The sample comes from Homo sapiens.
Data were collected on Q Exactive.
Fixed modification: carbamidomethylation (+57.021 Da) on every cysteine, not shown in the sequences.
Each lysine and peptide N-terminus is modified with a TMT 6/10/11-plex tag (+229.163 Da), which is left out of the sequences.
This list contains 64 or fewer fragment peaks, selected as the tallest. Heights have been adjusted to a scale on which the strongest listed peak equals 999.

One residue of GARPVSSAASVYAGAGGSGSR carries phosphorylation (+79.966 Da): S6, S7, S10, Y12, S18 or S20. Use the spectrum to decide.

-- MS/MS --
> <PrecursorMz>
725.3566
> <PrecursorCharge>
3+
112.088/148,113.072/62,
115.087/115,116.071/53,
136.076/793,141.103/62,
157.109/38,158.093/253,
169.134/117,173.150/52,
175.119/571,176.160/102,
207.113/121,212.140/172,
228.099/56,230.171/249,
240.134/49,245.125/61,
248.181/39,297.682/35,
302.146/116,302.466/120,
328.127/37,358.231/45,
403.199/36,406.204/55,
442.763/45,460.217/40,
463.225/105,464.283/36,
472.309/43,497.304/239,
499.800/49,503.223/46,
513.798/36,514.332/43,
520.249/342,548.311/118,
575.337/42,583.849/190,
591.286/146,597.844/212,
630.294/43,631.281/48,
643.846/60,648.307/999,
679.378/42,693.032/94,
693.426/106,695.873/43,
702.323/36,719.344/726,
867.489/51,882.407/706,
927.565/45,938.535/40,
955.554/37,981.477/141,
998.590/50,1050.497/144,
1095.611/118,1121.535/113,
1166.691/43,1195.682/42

The ions y10+ at 882.407 and y11+ at 981.477 fit S10 and not Y12. Putting the modification on S10 matches b7++ at 442.763, b9++ at 513.798 and b8+ at 955.554; putting it on S7 does not. The assignment to S10 agrees with b7++ at 442.763, b9++ at 513.798 and b8+ at 955.554, while the assignment to S6 does not. Result: site S10, GARPVSSAAS(ph)VYAGAGGSGSR.

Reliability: confident
Ions assigned:
y1+ 175.119
y4+ 406.204
y5+ 463.225
y6+ 520.249
y7+ 591.286
y8+ 648.307
y9+ 719.344
y10+ 882.407
y11+ 981.477
b2+ 358.231
b3+ 514.332
b7++ 442.763
b8+ 955.554
b9++ 513.798
y1-H2O+ 157.109
y1-NH3+ 158.093
y2-NH3+ 245.125
y3-NH3+ 302.146
y6-NH3+ 503.223
y8-H2O+ 630.294
y8-NH3+ 631.281
y9-NH3+ 702.323
y12-H3PO4+ 1050.497
y13-H3PO4+ 1121.535
b3-NH3+ 497.304
b4-NH3++ 297.682
b5-NH3+ 693.426
b7-NH3+ 867.489
b8-NH3+ 938.535
b10-H3PO4+ 1095.611
b10-H3PO4++ 548.311
b11-H3PO4++ 597.844
b12-H3PO4++ 679.378
a8+ 927.565
immonium R-NH3 112.088
immonium Y 136.076
intact tag 230.171